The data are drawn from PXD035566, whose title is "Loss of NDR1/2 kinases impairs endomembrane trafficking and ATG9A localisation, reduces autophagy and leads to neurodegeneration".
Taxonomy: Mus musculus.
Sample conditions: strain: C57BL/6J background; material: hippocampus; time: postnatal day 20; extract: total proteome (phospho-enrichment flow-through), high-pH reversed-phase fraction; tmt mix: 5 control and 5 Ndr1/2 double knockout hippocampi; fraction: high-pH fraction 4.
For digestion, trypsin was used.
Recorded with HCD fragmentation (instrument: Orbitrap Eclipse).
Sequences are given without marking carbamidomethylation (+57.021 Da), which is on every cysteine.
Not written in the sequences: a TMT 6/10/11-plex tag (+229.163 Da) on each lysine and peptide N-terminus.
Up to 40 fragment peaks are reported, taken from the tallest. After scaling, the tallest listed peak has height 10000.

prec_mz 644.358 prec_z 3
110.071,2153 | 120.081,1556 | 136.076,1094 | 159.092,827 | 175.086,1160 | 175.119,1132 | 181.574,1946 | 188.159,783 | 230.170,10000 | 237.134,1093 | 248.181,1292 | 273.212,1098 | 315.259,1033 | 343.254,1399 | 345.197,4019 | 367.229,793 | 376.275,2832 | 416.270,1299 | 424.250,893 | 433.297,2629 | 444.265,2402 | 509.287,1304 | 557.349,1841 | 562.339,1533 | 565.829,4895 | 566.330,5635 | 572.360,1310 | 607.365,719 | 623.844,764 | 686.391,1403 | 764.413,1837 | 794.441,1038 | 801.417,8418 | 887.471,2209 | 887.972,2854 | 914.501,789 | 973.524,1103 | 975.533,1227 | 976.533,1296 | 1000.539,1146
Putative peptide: DVLEDIPRW[Oxidation]EGK (strong, 90%)
Calculated mass: 1930.0566 Da; Explained intensity: 64%; Source protein: Microtubule-associated protein 2 (Map2, P20357); Species: Mus musculus; Neutral mass: 1930.052 Da; Stretches of unproven order: P7-R8
Interpreted peaks: W immonium (159.09) | whole tag (230.17) | b(1) (345.20) | y(1) (376.28) | a(2) (416.27) | y(2) (433.30) | b(2) (444.27) | y(6)^2 (509.29) | b(3) (557.35) | y(3) (562.34) | y(7)^2 (565.83) | y(7)^2 M+1 (566.33) | b(4) (686.39) | y(4) (764.41) | b(5) (801.42) | b(6) (914.50) | y(6)-NH3 (1000.54)